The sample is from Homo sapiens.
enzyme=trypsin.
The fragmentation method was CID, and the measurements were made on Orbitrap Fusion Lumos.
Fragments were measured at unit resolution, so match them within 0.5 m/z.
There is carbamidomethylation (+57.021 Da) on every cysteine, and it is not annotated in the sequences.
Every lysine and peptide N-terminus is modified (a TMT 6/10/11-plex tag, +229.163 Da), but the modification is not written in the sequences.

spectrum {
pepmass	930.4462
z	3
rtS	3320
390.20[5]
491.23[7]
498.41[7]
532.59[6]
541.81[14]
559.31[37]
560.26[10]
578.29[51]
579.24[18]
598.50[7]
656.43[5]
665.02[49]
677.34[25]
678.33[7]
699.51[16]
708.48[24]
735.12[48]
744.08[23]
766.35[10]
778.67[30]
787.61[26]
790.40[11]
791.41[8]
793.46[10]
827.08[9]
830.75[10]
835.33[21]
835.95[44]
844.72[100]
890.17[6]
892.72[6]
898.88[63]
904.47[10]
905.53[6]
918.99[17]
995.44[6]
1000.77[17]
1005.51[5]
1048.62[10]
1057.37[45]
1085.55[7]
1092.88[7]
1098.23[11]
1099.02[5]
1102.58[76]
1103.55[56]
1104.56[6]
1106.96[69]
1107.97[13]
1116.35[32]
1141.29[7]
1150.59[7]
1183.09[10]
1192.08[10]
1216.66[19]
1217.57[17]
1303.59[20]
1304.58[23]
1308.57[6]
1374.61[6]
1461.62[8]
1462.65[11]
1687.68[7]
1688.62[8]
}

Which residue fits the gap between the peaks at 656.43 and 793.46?
Spacing 137.03 -> histidine (H), residue mass 137.06.

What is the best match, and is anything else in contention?
SLEPHSDSMDSASNPTNLVSTSQR
Match probability: 99%

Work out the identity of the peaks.
y3 390.20, y4 491.23, b7++ 498.41, b8++ 541.81, b3 559.31, y5 578.29, y5 13C 579.24, b4 656.43, b10++ 665.02, y6 677.34, y6 13C 678.33, b11++ 708.48, b12-H2O++ 735.12, b12++ 744.08, b13++ or y22+++ 787.61, y7 790.40, b5 793.46, b14-H2O++ 835.33, b14++ 844.72, y8 904.47, y8 13C 905.53, b7 995.44, b17++ 1000.77, y9 1005.51, b18++ 1057.37, y10-NH3 1085.55, y10 1102.58, y10 13C 1103.55, b19++ or y21-H2O++ 1106.96, y21++ 1116.35, y11 1216.66, y11 13C 1217.57, y12 1303.59, b23++ 1308.57, y13 1374.61, y14 1461.62, b14 1687.68, b14 13C 1688.62

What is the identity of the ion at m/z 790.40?
The peak at m/z 790.40 is the ion y7, which here means the last 7 residues (LVSTSQR), charge 1+.

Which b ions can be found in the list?
b3, b4, b5, b7, b8, b10, b11, b12, b14, b17, b18 and b23.